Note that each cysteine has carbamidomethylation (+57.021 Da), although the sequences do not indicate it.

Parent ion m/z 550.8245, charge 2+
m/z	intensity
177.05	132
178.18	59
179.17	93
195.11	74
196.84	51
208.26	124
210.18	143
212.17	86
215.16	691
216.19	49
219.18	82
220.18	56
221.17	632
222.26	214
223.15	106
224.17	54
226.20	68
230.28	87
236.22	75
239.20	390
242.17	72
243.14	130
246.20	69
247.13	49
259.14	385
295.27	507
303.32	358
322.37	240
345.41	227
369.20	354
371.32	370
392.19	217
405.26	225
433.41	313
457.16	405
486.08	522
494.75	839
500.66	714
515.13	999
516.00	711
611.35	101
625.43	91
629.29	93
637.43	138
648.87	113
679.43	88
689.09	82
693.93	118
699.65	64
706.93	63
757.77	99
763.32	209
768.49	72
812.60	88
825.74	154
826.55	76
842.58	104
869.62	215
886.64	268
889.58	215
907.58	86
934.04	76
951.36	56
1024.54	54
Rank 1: TIEKINGVAR, 99%
Calculated mass: 1099.6350 Da | Precursor error: -0.5 ppm | Bond coverage: 8 of 9 | Source protein: Semaphorin-5B (Sema5b, Q60519) | Organism: Mus musculus | Order taken from the database: A9-R10
Peaks accounted for: 500.66 -> y9^2; 215.16 -> b2; 259.14 -> y5^2; 886.64 -> y8; 345.41 -> y3; 869.62 -> y8-17; 757.77 -> y7; 629.29 -> y6; 246.20 -> y2; 699.65 -> b6

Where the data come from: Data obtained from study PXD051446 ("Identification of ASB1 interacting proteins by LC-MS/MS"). The sample was taken from Mus musculus. Sample conditions: material: testis; treatment: anti-ASB1 immunoprecipitation; extract: immunoprecipitate, in-gel tryptic digest. Digestion: trypsin. MS/MS acquired on LTQ Orbitrap Velos. MS2 resolution: low (0.5 m/z tolerance).